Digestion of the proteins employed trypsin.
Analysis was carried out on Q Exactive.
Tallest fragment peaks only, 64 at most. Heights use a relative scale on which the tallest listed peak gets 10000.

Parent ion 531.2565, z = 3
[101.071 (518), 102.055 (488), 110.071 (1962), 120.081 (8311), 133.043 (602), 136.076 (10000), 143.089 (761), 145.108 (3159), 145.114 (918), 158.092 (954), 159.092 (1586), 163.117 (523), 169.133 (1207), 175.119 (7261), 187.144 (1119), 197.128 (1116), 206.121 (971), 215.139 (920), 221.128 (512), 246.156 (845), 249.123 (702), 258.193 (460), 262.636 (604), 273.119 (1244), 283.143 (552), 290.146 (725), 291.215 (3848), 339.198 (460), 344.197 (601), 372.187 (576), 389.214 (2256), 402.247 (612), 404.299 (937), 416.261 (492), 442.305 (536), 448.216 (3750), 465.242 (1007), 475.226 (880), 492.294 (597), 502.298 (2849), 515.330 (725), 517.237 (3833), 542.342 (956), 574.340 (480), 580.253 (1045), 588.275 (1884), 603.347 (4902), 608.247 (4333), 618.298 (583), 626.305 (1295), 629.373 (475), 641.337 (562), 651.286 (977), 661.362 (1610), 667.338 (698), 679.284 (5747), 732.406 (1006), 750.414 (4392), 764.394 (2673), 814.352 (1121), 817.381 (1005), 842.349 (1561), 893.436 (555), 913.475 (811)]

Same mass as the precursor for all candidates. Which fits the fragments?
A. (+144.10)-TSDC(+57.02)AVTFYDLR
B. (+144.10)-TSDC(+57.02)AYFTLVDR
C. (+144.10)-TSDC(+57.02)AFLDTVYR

Candidate B. Match counts for b and y ions: 6 for A, 12 for B and 6 for C.

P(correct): 99%
Peak assignments:
136.076	imm(Y)
120.081	imm(F)
175.119	y1+
679.284	b5+
603.347	y5+
750.414	y6+
608.247	b4+
448.216	b3+
145.108	cleaved tag
502.298	y4+
389.214	y3+
842.349	b6+
273.119	y2-NH3+
814.352	a6+
187.144	internal TL-CO
197.128	internal TL-H2O
580.253	a4+
732.406	y6-H2O+
651.286	a5+
158.092	y1-NH3+
215.139	internal TL
246.156	b1+
913.475	y7+
290.146	y2+
249.123	internal FT
133.043	imm(C(cam))
372.187	y3-NH3+
221.128	internal FT-CO